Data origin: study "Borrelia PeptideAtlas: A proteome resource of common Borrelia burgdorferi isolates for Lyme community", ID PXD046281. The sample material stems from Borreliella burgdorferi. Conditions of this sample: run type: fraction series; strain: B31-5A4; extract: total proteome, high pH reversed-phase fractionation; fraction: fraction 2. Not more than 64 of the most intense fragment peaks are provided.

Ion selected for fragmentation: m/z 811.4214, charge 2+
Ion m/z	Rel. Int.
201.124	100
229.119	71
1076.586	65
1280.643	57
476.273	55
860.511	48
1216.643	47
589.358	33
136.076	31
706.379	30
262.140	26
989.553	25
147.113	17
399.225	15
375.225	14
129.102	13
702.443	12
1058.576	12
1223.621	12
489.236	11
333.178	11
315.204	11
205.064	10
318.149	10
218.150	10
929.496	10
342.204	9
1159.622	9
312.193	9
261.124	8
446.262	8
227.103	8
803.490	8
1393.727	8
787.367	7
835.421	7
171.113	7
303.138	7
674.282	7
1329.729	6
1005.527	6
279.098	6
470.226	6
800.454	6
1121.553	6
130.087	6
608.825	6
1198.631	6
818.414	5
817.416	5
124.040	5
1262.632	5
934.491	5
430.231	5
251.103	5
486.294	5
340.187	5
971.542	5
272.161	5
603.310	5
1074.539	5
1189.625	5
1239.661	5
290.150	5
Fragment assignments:
ion	m/z
y1	147.113
y2	262.140
y3	375.225
y4	476.273
y5	589.358
y6	702.443
y7	803.490
y8	860.511
y9	989.553
y10	1076.586
y11	1223.621
y12	1280.643
y13	1393.727
b2	229.119
b3	342.204
b4	399.225
y1-H2O	129.102
y1-NH3	130.087
y9-H2O	971.542
y10-H2O	1058.576
y11-CH4SO	1159.622
y11-H2O 2+	603.310
y12-CH4SO	1216.643
y12-H2O	1262.632
y13-CH4SO	1329.729
a2	201.124
internal-LG	171.113
internal-GM(+15.99)	205.064
internal-GTI	272.161
internal-LGM(+15.99)	318.149
Peptide: DILGM(+15.99)SEGTIITLDK
Match confidence: confident, 99%
Modified residues: oxidation on M5 | Molecular formula: C69H120N16O26S | Monoisotopic mass: 1620.8280 Da | Precursor error: +0.1 ppm | Explained intensity: 72% | Backbone bonds with an ion: 13 of 14 | Precursor neutral mass: 1620.828 Da | Order not fixed by the main ion series: D1-I2